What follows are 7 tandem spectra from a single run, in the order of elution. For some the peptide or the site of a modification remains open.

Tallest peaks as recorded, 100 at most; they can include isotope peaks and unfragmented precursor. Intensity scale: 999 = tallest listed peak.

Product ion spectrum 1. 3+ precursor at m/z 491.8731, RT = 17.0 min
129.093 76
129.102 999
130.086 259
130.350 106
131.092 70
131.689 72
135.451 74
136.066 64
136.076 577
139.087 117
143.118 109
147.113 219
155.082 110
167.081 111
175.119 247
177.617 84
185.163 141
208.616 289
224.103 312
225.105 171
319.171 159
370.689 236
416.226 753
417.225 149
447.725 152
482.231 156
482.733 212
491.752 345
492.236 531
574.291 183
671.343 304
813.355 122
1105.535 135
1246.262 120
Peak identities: 136.076 (imm. Y), 155.082 (int PG), 175.119 (y1), 208.616 (y4^2+), 319.171 (y3), 370.689 (y8-H3PO4^2+), 416.226 (y4), 417.225 (y4 iso1), 447.725 (y10-H3PO4^2+), 574.291 (y6), 671.343 (y7)
Hits:
#1 SGYSSPGS(+79.97)PGTPGSR (strong)
#2 SGYSS(+79.97)PGSPGTPGSR (very weak)
Molecular formula: C57H89N18O26P
Neutral mass: 1472.597 Da

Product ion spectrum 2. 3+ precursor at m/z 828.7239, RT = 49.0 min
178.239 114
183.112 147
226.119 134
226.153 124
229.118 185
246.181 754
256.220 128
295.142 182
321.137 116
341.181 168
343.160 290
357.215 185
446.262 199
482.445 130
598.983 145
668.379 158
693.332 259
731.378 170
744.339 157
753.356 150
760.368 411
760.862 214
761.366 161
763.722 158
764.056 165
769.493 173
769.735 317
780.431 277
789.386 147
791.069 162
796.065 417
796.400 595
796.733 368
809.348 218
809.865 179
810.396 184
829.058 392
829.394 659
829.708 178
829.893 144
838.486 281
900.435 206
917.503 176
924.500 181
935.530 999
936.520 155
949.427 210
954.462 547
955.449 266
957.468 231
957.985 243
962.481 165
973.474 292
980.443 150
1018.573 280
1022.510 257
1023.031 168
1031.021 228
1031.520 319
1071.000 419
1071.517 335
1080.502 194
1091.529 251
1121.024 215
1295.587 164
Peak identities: 229.118 (b2), 246.181 (y2), 343.160 (b3), 357.215 (y3-H2O), 446.262 (y4), 769.493 (y7), 796.065 (parent-H3PO4^3+), 796.400 (parent-H3PO4^3+ iso1), 796.733 (parent-H3PO4^3+ iso2), 809.348 (b14-H3PO4^2+), 954.462 (b9-H3PO4), 1022.510 (y18-H3PO4^2+), 1071.000 (b19-H3PO4^2+), 1071.517 (y18^2+)
Hits:
#1 LDNVGETRS(+79.97)PQDRS(+79.97)PILAEVK (moderate)
#2 LDNVGET(+79.97)RSPQDRS(+79.97)PILAEVK (very weak)
Neutral mass: 2483.150 Da

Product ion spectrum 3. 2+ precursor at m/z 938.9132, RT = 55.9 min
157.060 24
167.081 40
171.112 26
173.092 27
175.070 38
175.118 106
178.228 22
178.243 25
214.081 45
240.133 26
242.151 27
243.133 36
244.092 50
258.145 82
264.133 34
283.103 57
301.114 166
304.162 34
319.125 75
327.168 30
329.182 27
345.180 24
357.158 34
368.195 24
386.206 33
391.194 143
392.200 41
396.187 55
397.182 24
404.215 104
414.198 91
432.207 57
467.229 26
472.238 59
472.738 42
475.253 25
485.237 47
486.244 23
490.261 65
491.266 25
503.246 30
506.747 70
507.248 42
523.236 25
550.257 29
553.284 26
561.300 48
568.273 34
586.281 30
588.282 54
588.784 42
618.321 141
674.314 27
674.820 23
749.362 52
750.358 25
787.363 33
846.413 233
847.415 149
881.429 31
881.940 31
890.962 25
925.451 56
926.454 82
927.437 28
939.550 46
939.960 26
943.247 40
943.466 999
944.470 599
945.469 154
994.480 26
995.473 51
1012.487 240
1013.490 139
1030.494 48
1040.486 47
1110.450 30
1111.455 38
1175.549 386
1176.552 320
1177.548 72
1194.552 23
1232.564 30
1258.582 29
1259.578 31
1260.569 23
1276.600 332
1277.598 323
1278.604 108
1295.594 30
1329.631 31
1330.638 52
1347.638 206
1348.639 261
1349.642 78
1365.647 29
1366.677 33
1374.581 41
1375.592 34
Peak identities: 157.060 (b2-H2O), 171.112 (int GL), 173.092 (int AT), 175.070 (b2), 175.118 (y1), 240.133 (int SGL-H2O), 242.151 (int GLA), 244.092 (b3-H2O), 258.145 (int SGL), 301.114 (b4-H2O), 304.162 (y2), 319.125 (b4), 329.182 (int SGLA), 345.180 (int SSGL), 357.158 (int PMGA), 391.194 (y3), 392.200 (y3 iso1), 404.215 (a5), 414.198 (b5-H2O), 432.207 (b5), 472.238 (y9^2+), 472.738 (y9^2+ iso1), 475.253 (a6), 485.237 (b6-H2O), 486.244 (b6-H2O iso1), 490.261 (y4), 491.266 (y4 iso1), 503.246 (b6), 506.747 (y10-H3PO4^2+), 507.248 (y10-H3PO4^2+ iso1), 561.300 (y5), 586.281 (b7-H2O), 588.282 (y11-H3PO4^2+), 588.784 (y11-H3PO4^2+ iso1), 618.321 (y6), 674.314 (y13-H3PO4^2+), 674.820 (y13-H3PO4^2+ iso1), 749.362 (y7), 846.413 (y8), 847.415 (y8 iso1), 925.451 (y9-H2O), 943.466 (y9), 944.470 (y9 iso1), 945.469 (y9 iso2), 1012.487 (y10-H3PO4), 1013.490 (y10-H3PO4 iso1), 1030.494 (b11-H3PO4), 1175.549 (y11-H3PO4), 1176.552 (y11-H3PO4 iso1), 1177.548 (y11-H3PO4 iso2), 1276.600 (y12-H3PO4), 1277.598 (y12-H3PO4 iso1), 1278.604 (y12-H3PO4 iso2), 1347.638 (y13-H3PO4), 1348.639 (y13-H3PO4 iso1), 1349.642 (y13-H3PO4 iso2), 1374.581 (y12), 1375.592 (y12 iso1)
Hits:
#1 SSSGLATYS(+79.97)PPMGAVSER (very strong)
Molecular formula: C75H122N21O31PS
Neutral mass: 1875.812 Da

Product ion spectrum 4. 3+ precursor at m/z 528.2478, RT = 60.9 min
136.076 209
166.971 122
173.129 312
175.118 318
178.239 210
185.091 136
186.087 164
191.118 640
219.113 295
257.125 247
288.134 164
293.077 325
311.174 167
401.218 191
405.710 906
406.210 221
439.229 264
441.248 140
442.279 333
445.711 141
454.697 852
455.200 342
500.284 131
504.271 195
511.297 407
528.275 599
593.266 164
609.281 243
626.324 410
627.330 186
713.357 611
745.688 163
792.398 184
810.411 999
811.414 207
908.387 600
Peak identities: 175.118 (y1), 185.091 (int PS), 186.087 (int QG), 191.118 (a2), 219.113 (b2), 257.125 (int QGA), 288.134 (b3-H2O), 401.218 (b4-H2O), 405.710 (y8-H3PO4^2+), 406.210 (y8-H3PO4^2+ iso1), 442.279 (y4), 454.697 (y8^2+), 455.200 (y8^2+ iso1), 511.297 (y5-H3PO4), 609.281 (y5), 626.324 (y6-H3PO4), 627.330 (y6-H3PO4 iso1), 713.357 (y7-H3PO4), 810.411 (y8-H3PO4), 811.414 (y8-H3PO4 iso1), 908.387 (y8)
Hits:
#1 AFSIQGAPSDS(+79.97)GPLR (very strong)
Molecular formula: C65H104N19O25P
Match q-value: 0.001
Neutral mass: 1581.722 Da

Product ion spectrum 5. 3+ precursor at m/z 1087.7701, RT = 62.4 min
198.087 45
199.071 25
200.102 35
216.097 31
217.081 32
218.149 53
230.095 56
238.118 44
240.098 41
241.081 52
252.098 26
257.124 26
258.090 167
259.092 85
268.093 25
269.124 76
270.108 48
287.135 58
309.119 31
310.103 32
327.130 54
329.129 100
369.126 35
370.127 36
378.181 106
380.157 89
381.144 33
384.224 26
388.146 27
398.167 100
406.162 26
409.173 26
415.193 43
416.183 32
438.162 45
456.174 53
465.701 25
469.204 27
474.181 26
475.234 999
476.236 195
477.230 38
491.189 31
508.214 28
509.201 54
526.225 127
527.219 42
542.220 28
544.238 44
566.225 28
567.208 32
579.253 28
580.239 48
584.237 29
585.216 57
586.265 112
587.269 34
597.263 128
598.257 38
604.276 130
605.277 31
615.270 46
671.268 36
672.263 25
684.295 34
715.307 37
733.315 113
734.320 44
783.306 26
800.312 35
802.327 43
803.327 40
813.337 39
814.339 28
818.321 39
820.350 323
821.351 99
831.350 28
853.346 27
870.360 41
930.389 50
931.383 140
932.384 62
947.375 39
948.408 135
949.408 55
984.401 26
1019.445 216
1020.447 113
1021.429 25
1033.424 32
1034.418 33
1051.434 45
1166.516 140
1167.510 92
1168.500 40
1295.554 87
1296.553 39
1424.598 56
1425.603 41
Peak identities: 198.087 (int SQ-H2O), 199.071 (int SE-H2O), 200.102 (int QA), 216.097 (int SQ), 217.081 (int SE), 218.149 (y2), 230.095 (int PC(+57.02)-CO), 238.118 (y4^2+), 241.081 (int EE-H2O), 257.124 (int QQ), 258.090 (int PC(+57.02)), 259.092 (int EE), 269.124 (int GTQ-H2O), 270.108 (b3-H2O), 287.135 (int GTQ), 329.129 (int PC(+57.02)A), 378.181 (y3), 398.167 (b4-H2O), 406.162 (int EEF), 415.193 (int GTQQ), 416.183 (b4), 465.701 (y8-H2O^2+), 474.181 (int QSEE), 475.234 (y4), 476.236 (y4 iso1), 526.225 (b5-H2O), 544.238 (b5), 586.265 (y5-H2O), 587.269 (y5-H2O iso1), 597.263 (b6-H2O), 604.276 (y5), 605.277 (y5 iso1), 615.270 (b6), 684.295 (b7-H2O), 715.307 (y6-H2O), 733.315 (y6), 734.320 (y6 iso1), 813.337 (b8-H2O), 814.339 (b8-H2O iso1), 820.350 (y7), 821.351 (y7 iso1), 831.350 (b8), 870.360 (b9-H2O), 930.389 (y8-H2O), 931.383 (y8-NH3), 932.384 (y8-NH3 iso1), 948.408 (y8), 949.408 (y8 iso1), 1019.445 (y9), 1020.447 (y9 iso1), 1033.424 (b10-H2O), 1034.418 (b10-NH3), 1051.434 (b10), 1166.516 (y10), 1167.510 (y10 iso1), 1295.554 (y11), 1296.553 (y11 iso1), 1424.598 (y12), 1425.603 (y12 iso1)
Hits:
#1 EGTQQASEGYFSQS(+79.97)QEEEFAQSEEPC(+57.02)AK (weak)
#2 EGTQQASEGYFS(+79.97)QSQEEEFAQSEEPC(+57.02)AK (weak)
Neutral mass: 3260.288 Da

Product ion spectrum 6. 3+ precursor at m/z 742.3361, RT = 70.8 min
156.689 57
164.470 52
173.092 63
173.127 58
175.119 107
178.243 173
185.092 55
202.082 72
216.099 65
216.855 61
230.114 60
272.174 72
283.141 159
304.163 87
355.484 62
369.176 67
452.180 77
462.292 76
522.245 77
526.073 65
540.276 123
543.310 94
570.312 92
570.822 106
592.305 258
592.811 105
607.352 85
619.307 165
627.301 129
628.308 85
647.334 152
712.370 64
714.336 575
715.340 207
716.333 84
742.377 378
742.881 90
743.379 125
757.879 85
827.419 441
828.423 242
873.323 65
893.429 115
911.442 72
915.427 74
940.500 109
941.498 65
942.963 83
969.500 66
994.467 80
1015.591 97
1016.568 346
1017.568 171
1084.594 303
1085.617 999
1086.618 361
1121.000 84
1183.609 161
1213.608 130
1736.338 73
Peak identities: 175.119 (y1), 216.099 (int SAG), 540.276 (y4), 627.301 (y5), 628.308 (y5 iso1), 714.336 (y6), 715.340 (y6 iso1), 827.419 (y7), 828.423 (y7 iso1), 911.442 (b19-H3PO4^2+), 940.500 (y8), 941.498 (y8 iso1), 1213.608 (y11)
Hits:
#1 S(+79.97)SAGSLESNVEGSIISSPHMR (very weak)
#2 SSAGS(+79.97)LESNVEGSIISSPHMR (very weak)
#3 SS(+79.97)AGSLESNVEGSIISSPHMR (very weak)
#4 SSAGSLES(+79.97)NVEGSIISSPHMR (very weak)
Neutral mass: 2223.986 Da

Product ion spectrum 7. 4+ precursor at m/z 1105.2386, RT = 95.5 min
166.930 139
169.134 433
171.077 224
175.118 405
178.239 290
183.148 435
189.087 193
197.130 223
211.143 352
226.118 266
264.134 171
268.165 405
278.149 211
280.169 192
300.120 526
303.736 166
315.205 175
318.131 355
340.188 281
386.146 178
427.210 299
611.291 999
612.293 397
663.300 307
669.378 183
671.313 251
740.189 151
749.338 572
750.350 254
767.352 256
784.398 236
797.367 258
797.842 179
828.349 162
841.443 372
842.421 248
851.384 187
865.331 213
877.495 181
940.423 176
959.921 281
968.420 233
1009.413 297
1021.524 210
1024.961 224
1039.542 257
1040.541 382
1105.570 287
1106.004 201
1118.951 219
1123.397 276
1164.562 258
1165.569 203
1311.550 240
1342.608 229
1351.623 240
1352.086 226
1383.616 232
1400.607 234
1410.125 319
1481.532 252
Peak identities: 171.077 (b2-H2O), 175.118 (y1), 189.087 (b2), 268.165 (int GPL), 300.120 (b3-H2O), 318.131 (b3), 340.188 (int PLE), 427.210 (y3), 611.291 (y5), 612.293 (y5 iso1), 663.300 (b6), 767.352 (y7-H3PO4), 797.367 (y14-H3PO4^2+), 865.331 (y7), 1123.397 (y9), 1164.562 (b11), 1165.569 (b11 iso1), 1481.532 (y12)
Hits:
#1 TSEFPTPLFSGPLEPVAC(+57.02)GSVISEGS(+79.97)PLTEQEESS(+79.97)PSHDR (very weak)
#2 TSEFPTPLFSGPLEPVAC(+57.02)GSVIS(+79.97)EGSPLTEQEESS(+79.97)PSHDR (very weak)
#3 TSEFPTPLFSGPLEPVAC(+57.02)GS(+79.97)VISEGSPLTEQEESS(+79.97)PSHDR (very weak)
#4 TSEFPTPLFSGPLEPVAC(+57.02)GSVISEGS(+79.97)PLTEQEES(+79.97)SPSHDR (very weak)
Neutral mass: 4416.925 Da

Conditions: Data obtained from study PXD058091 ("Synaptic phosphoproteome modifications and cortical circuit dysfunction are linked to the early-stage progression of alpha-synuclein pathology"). Taxon: Mus musculus. The sample: strain: C57; material: sensorimotor cortex homogenate; treatment: alpha-synuclein preformed fibrils; time: 3 months post-injection; extract: phosphopeptide enrichment (PolyMAC). Proteolysis was carried out with trypsin. Data were collected with HCD fragmentation on Orbitrap Fusion Lumos.